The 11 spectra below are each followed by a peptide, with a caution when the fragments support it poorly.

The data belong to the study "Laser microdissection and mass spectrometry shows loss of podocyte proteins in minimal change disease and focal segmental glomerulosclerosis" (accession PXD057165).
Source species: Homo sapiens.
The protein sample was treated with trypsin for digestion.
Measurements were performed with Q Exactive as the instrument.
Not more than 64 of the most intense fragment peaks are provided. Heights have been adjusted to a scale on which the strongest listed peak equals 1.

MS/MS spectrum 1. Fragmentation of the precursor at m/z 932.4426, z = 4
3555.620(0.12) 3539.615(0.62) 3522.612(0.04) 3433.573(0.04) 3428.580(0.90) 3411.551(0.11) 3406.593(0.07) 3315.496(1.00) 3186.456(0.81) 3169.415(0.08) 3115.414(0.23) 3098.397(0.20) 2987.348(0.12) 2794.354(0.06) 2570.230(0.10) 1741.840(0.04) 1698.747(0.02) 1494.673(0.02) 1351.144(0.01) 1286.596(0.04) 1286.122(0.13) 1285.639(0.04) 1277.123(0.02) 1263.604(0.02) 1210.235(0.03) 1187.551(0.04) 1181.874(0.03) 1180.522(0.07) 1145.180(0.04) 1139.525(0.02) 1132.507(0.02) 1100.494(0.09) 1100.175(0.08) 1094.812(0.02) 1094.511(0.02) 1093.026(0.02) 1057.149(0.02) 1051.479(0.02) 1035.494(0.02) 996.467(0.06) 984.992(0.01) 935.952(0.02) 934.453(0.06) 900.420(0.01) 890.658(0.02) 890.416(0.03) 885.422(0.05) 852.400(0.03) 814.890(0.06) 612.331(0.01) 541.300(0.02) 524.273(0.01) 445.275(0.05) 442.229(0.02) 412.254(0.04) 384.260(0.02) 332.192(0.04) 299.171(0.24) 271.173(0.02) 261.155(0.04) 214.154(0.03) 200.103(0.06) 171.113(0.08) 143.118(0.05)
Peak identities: nothing assigned
Candidate peptides: unknown

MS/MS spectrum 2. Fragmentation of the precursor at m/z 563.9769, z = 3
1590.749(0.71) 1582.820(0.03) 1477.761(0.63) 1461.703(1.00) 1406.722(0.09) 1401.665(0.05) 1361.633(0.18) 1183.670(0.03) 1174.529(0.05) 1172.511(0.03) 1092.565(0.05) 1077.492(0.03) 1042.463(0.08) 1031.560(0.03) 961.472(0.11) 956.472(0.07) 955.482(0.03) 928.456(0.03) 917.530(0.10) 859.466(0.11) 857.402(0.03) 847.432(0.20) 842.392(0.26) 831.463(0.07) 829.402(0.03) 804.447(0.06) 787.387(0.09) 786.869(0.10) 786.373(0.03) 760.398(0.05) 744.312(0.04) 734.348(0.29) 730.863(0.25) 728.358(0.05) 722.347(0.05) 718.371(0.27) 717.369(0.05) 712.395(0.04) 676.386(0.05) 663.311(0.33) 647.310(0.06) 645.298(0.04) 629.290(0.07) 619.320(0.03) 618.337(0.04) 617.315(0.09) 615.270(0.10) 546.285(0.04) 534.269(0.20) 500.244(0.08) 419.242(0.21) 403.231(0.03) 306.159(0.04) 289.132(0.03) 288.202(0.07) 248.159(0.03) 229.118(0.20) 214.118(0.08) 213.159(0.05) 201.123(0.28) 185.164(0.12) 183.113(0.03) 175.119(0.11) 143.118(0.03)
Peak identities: nothing assigned
Candidate peptides: none found

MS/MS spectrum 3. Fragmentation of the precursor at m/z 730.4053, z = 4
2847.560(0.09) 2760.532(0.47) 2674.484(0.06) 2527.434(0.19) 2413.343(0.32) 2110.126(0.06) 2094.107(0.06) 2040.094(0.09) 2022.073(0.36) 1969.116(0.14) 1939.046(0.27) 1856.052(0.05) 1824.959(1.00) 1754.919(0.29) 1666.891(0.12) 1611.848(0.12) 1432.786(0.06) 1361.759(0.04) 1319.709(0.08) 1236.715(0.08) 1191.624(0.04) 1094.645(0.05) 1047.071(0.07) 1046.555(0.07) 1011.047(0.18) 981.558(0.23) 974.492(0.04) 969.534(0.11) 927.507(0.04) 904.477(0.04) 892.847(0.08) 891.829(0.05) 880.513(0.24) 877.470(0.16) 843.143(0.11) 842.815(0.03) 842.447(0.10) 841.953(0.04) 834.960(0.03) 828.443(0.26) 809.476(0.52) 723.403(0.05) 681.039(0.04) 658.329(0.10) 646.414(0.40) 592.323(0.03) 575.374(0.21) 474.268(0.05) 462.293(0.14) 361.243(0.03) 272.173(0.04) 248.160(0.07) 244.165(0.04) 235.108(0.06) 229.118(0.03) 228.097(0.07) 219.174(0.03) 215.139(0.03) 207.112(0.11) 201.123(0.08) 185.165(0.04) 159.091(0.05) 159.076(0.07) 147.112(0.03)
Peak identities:
147.112  y1
159.076  b2
207.112  internal SF-28
215.139  internal IT
228.097  b3-18
235.108  internal SF
248.160  y2
361.243  y3
462.293  y4
575.374  y5
646.414  y6
809.476  y7
834.960  y17-17^2
841.953  b18^2
842.815  y26^3
877.470  b19^2
880.513  y8
891.829  y27^3
904.477  b20-17^2
969.534  b21^2
974.492  b10-18
981.558  y9
1011.047  b22-18^2
1046.555  b23-18^2
1094.645  y10
1236.715  y12
1611.848  b17
1824.959  b20
1856.052  y19
2022.073  b22-17
2110.126  b23
2413.343  y25
2760.532  y28
2847.560  y29
Candidate peptides:
  ASSFLGEK(+14.02)ASAGLLGAHAAAITAYALTLTK (70%)
  ASSFLGE(+14.02)KASAGLLGAHAAAITAYALTLTK (15%)

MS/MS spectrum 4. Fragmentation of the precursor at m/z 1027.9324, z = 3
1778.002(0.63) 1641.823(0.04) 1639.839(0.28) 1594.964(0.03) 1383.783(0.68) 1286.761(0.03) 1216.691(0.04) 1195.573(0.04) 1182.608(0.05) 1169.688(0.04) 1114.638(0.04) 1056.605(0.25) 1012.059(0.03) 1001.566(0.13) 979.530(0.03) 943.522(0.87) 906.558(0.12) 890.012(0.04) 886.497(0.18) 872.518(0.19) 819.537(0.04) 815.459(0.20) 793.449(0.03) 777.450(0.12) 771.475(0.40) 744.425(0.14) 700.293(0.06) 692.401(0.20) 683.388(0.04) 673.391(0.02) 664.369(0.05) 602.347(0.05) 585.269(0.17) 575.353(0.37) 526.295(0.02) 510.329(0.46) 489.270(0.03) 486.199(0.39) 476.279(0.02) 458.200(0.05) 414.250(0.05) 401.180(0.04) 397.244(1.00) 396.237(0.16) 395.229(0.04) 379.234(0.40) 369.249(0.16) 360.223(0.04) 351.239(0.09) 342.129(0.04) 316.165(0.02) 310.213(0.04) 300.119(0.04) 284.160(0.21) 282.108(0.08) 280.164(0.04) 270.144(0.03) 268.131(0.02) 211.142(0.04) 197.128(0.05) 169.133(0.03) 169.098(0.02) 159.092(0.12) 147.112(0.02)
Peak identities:
147.112  y1
169.098  internal PA
169.133  a2
197.128  b2
211.142  internal LP
270.144  internal PAT
284.160  b3
310.213  internal LPV
316.165  internal PAF
369.249  a4
379.234  b4-18
395.229  internal LPSP
397.244  b4
510.329  b5
575.353  y5
683.388  y13-18^2
692.401  y13^2
771.475  y7
819.537  b8
872.518  y8
906.558  b9
1001.566  y9
1114.638  y10
1383.783  y13
1778.002  y17
Candidate peptides:
  (+26.02)-LGSLLPVLSPTSLPSPLPATLETPVPAFLK (90%)
Bonds covered: 14 of 29
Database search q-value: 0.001

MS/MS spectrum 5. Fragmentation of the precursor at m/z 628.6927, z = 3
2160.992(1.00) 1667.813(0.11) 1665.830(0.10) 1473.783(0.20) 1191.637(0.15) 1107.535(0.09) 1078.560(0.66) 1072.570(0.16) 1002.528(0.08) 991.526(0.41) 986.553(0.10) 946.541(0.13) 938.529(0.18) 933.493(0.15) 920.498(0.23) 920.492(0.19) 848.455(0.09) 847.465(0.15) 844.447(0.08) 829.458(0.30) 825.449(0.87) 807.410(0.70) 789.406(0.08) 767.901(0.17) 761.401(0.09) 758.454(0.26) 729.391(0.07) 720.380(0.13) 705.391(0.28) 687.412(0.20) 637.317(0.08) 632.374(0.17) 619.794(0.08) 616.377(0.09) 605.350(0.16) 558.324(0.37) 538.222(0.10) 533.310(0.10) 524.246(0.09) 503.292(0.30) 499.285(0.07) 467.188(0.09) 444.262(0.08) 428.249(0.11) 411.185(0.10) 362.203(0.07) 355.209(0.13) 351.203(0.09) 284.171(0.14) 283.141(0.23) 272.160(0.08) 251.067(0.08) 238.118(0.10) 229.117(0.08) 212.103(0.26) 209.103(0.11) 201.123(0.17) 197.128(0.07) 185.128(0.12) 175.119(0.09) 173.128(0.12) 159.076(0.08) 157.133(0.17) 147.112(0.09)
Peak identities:
147.112  y1
201.123  y4-17^2
533.310  b5
632.374  b6
825.449  y7
829.458  b8-18
847.465  b8
938.529  y8
946.541  b9
Candidate peptides:
  SK(+14.02)GVFVQSVLPYFVATK (35%)

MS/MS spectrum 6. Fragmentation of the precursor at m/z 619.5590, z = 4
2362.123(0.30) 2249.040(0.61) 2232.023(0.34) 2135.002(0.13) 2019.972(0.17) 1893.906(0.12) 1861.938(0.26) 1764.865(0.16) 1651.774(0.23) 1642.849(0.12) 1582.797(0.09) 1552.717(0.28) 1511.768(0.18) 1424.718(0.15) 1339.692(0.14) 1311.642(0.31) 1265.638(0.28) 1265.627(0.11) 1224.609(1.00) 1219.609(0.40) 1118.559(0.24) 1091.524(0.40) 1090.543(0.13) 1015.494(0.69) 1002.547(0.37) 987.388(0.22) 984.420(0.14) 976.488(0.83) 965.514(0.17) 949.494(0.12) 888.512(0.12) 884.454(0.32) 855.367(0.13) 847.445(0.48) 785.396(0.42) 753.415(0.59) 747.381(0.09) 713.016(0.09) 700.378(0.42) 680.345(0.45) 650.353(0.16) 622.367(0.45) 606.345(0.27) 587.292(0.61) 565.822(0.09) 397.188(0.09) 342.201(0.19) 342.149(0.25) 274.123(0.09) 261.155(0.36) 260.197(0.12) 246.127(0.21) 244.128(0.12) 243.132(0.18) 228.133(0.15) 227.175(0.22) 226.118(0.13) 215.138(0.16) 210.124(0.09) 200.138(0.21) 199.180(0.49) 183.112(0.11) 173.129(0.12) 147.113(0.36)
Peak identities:
147.113  y1
199.180  a2
227.175  b2
260.197  y2
342.201  b3
747.381  y13^2
888.512  y8
1118.559  y10
1265.638  y11
2019.972  y18
2232.023  y20-17
2249.040  y20
2362.123  y21
Candidate peptides:
  ILN(+0.98)NGHAFNVEFDDSQDKAVLK (45%)
  ILNN(+0.98)GHAFNVEFDDSQDKAVLK (30%)
  ILNNGHAFN(+0.98)VEFDDSQDKAVLK (5%)

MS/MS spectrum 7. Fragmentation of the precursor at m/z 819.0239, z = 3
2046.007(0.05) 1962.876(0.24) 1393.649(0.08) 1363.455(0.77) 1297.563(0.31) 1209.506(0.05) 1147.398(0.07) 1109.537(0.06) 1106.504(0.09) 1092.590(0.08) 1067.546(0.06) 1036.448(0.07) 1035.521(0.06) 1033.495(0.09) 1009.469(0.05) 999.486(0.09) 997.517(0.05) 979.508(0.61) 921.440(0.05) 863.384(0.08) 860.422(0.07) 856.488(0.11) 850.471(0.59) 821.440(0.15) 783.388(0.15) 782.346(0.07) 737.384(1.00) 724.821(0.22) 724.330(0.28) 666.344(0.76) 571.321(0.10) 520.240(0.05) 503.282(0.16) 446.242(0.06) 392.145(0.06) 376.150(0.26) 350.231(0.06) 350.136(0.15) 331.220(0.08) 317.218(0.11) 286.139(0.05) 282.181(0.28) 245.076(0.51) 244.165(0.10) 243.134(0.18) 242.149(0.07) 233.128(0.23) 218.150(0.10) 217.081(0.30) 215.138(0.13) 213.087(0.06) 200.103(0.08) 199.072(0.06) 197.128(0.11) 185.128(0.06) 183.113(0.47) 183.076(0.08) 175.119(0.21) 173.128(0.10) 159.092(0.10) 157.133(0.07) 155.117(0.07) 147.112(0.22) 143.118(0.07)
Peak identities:
147.112  y1
157.133  internal LA-28
185.128  internal LA
215.138  internal EI-28
217.081  a2
218.150  y2
243.134  internal EI
245.076  b2
286.139  internal ADV
317.218  y3
350.136  internal YAD
392.145  b3
503.282  y5
666.344  y6
737.384  y7
850.471  y8
979.508  y9
1092.590  y10
1147.398  b10
1962.876  y18
Candidate peptides:
  DEFTNTC(+57.02)AADSEIELAYADVAK + a sodium ion in place of a proton (+21.982 Da) (site open) (90%)

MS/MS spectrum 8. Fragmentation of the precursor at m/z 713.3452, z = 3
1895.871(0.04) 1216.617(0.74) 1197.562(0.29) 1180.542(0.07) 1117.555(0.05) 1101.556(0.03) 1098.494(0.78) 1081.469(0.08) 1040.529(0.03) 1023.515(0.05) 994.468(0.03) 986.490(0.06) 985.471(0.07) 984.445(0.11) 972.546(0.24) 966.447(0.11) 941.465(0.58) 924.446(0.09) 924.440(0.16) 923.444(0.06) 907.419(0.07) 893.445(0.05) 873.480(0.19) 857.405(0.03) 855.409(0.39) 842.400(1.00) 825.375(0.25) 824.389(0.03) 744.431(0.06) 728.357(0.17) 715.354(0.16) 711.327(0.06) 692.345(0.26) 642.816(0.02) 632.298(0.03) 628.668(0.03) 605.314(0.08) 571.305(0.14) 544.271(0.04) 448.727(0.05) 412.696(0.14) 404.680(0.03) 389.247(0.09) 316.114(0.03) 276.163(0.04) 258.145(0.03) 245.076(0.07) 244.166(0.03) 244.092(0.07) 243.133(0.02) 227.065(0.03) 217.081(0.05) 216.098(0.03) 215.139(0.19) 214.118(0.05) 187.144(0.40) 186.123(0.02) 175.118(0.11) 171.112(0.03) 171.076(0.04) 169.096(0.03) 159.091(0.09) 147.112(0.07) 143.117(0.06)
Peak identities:
147.112  y1
186.123  internal NV-28
214.118  internal NV
215.139  internal EL-28
216.098  internal NE-28
217.081  internal SE
243.133  internal EL
244.092  internal NE
258.145  y2-18
412.696  b7-18^2
605.314  y5
692.345  y6
711.327  b6-17
728.357  b6
824.389  b7-18
825.375  b7-17
842.400  b7
855.409  y7
924.440  b8-17
941.465  b8
966.447  y8-18
984.445  y8
1023.515  b9-17
1040.529  b9
1081.469  y9-17
1098.494  y9
1180.542  y10-17
1197.562  y10
Candidate peptides:
  QVK(+14.02)DNENVVNEYSSELEK (60%)
  QVKDNE(+14.02)NVVNEYSSELEK (15%)
  QVKD(+14.02)NENVVNEYSSELEK (10%)

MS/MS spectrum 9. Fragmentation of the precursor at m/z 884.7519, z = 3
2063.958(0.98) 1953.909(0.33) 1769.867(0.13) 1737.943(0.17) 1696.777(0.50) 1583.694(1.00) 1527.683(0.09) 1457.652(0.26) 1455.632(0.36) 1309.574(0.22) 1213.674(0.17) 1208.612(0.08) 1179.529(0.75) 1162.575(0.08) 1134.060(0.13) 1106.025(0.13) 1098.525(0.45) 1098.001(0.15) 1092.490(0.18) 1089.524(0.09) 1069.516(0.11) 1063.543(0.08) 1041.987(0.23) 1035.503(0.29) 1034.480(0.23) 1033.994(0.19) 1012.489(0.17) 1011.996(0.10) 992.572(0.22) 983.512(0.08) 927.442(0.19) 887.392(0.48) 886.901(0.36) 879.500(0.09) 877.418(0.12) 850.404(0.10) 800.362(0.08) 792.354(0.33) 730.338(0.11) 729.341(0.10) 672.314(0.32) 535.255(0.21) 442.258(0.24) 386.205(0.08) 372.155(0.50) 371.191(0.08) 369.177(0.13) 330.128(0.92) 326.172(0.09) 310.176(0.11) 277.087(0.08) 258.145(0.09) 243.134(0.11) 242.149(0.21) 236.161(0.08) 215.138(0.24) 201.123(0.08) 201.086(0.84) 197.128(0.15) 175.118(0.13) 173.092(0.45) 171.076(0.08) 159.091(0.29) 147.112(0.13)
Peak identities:
147.112  y1
159.091  Imm-W
173.092  a2
201.086  b2
215.138  internal EL-28
242.149  internal LQ
243.134  internal EL
258.145  y2-18
330.128  b3
371.191  internal ELQ
386.205  y3-18
535.255  y4
672.314  y5
792.354  y13^2
1092.490  y8
1179.529  y9
1455.632  y11
1583.694  y13
1696.777  y14
1953.909  y17
2063.958  y18-18
Candidate peptides:
  AQ(+0.98)ELQQTGVLGAFESSFWHMQEK (98%)
Chemical formula: C118H174N30O38S
Bonds covered: 11 of 22

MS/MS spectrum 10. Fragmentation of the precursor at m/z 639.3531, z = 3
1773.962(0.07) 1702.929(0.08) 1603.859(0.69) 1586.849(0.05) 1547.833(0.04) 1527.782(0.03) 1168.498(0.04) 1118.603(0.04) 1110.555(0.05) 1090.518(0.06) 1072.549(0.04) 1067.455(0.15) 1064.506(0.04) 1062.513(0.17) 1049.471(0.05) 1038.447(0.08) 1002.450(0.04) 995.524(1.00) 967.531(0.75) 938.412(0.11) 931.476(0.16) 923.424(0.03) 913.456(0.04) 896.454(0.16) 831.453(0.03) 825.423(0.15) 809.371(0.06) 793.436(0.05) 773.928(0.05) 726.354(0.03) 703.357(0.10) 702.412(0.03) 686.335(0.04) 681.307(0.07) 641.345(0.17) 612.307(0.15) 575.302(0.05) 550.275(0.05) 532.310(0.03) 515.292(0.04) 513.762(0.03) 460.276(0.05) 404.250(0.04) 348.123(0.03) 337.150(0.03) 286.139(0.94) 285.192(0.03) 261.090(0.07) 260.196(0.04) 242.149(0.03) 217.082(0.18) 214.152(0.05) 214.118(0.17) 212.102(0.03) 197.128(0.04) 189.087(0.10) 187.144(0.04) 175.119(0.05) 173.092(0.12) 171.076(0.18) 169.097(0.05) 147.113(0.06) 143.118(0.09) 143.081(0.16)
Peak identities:
143.081  b2
147.113  y1
214.118  b3
242.149  internal AAV
286.139  internal VEG
404.250  y4
532.310  y5
702.412  y7
773.928  y15^2
793.436  y16-18^2
831.453  y8
1118.603  y11
1586.849  y16-17
1603.859  y16
1702.929  y17
1773.962  y18
Candidate peptides:
  AAAVGTANK(+14.02)STVEGIQASVK (85%)
Chemical formula: C81H142N24O29
Bonds covered: 10 of 19
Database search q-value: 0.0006

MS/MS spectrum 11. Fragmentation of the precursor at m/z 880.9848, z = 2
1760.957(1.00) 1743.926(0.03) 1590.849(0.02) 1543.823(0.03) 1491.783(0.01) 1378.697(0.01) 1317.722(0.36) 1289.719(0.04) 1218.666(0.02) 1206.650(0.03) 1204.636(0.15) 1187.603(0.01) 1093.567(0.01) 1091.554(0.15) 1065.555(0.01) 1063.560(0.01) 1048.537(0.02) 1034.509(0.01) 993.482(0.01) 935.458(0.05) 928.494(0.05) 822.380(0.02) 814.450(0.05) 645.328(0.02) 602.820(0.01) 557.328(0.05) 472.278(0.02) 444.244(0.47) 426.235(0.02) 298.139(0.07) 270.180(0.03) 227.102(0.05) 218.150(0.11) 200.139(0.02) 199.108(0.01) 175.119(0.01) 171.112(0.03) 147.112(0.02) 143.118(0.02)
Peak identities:
143.118  a2
147.112  y1
171.112  b2
199.108  internal PE-28
200.139  y2-18
218.150  y2
227.102  internal PE
270.180  b3
298.139  internal PEA
426.235  y4-18
444.244  y4
557.328  y5
602.820  b10^2
814.450  b7
928.494  b8
1063.560  a9
1091.554  b9
1187.603  b10-17
1204.636  b10
1218.666  y10
1289.719  a11
1317.722  b11
1378.697  y11
1491.783  y12
1543.823  b13
1590.849  y13
1760.957  precursor
Candidate peptides:
  VAVLC(+57.02)K(+14.02)ENYLLPEAK (70%)
  VAVLC(+57.02)KE(+14.02)NYLLPEAK (20%)